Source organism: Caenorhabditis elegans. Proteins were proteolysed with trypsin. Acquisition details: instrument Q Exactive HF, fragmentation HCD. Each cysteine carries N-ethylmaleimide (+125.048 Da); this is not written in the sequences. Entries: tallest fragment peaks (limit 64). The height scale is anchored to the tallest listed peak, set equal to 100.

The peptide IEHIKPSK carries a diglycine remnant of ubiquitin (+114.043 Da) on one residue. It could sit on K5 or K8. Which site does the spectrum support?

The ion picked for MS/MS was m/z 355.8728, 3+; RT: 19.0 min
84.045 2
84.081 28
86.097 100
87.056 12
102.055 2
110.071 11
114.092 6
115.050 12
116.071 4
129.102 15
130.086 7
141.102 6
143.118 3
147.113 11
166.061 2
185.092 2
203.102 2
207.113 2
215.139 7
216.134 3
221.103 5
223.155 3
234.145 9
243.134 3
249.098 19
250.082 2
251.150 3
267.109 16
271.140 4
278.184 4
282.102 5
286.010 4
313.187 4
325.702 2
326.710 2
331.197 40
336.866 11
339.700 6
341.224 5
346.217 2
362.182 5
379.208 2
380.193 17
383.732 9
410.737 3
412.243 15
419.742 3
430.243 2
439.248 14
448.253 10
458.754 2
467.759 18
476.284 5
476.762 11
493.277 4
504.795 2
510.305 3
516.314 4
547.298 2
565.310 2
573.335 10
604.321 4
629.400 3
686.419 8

The assignment to K5 agrees with y1 at 147.113, y2 at 234.145 and y3 at 331.197, while the assignment to K8 does not. The modified site is K5, giving IEHIK(gg)PSK.

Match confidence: 0.99
Ions assigned: 84.045 -> E-H2O immonium; 84.081 -> K-NH3 immonium; 86.097 -> L/I immonium; 102.055 -> E immonium; 110.071 -> H immonium; 129.102 -> y1-H2O; 130.086 -> y1-NH3; 147.113 -> y1; 185.092 -> int PS; 215.139 -> a2; 216.134 -> y2-H2O; 223.155 -> int HI-CO; 234.145 -> y2; 243.134 -> b2; 249.098 -> int EH-H2O; 251.150 -> int HI; 267.109 -> int EH; 313.187 -> y3-H2O; 331.197 -> y3; 362.182 -> b3-H2O; 380.193 -> b3; 412.243 -> y6^2; 467.759 -> y7-H2O^2; 476.762 -> y7^2; 493.277 -> b4; 573.335 -> y4; 686.419 -> y5